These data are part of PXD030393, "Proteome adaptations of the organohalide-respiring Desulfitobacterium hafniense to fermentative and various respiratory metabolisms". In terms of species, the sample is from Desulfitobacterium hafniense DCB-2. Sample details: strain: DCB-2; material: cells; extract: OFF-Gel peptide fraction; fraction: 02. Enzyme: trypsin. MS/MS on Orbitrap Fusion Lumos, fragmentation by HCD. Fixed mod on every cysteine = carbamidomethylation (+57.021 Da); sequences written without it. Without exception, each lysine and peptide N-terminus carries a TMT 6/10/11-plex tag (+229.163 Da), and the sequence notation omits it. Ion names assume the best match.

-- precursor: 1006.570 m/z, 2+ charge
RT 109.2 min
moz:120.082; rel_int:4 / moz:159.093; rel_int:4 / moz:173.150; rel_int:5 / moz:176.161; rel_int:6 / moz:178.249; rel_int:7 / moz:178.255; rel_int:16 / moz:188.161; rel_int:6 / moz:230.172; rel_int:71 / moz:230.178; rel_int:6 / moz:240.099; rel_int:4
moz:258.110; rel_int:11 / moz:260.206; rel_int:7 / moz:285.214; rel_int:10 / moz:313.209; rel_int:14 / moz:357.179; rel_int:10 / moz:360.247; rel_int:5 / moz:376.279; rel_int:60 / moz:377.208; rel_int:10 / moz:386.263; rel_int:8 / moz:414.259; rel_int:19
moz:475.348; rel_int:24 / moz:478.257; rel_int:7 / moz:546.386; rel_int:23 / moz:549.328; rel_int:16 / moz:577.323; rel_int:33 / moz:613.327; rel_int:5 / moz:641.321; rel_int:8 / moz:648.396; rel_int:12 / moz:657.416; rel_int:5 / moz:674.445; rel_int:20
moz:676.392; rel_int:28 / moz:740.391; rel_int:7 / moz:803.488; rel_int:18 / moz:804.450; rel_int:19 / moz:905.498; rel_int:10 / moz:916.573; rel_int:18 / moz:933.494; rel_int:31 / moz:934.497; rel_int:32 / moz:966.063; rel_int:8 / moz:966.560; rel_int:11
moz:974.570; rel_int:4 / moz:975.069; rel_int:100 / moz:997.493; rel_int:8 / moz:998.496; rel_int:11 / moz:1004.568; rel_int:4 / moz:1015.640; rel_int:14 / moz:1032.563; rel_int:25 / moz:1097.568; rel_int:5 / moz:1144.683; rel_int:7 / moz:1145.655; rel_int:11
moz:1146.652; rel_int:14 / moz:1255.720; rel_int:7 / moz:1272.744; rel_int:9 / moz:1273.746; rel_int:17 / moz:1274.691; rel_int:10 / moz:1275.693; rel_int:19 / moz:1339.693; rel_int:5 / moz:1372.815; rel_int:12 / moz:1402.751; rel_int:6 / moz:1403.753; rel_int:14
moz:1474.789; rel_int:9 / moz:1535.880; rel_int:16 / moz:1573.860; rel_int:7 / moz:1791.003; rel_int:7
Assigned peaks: 376.279 y1; 475.348 y2; 546.386 y3; 674.445 y4; 803.488 y5; 916.573 y6; 1015.640 y7; 1144.683 y8; 1272.744 y9; 377.208 b1; 478.257 b2; 641.321 b3; 740.391 b4; 997.493 b6; 657.416 y4-NH3; 1255.720 y9-NH3; 414.259 b2-CH4SO; 577.323 b3-CH4SO; 676.392 b4-CH4SO; 804.450 b5-CH4SO; 933.494 b6-CH4SO; 1032.563 b7-CH4SO; 1145.655 b8-CH4SO; 1274.691 b9-CH4SO; 1402.751 b10-CH4SO; 613.327 a3; 974.570 precursor-CH4SO²⁺; 357.179 int(VQE); 230.172 tag ion; 934.497 b6-CH4SO M+1; 1146.652 b8-CH4SO M+1
Candidates:
- M(+15.99)TYVQEVLEQAVK	99%
Modified residues: oxidation on M1; Formula: C84[13C]8H152N18[15N]2O27S; Theoretical neutral mass: 2011.1066 Da; Explained intensity: 59%; Bonds covered: 12 of 12; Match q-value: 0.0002; From protein: Glutamate dehydrogenase (Dhaf_4852, B8G0B1); Residues: 1-13; Species: Desulfitobacterium hafniense; Order not shown by the fragments: none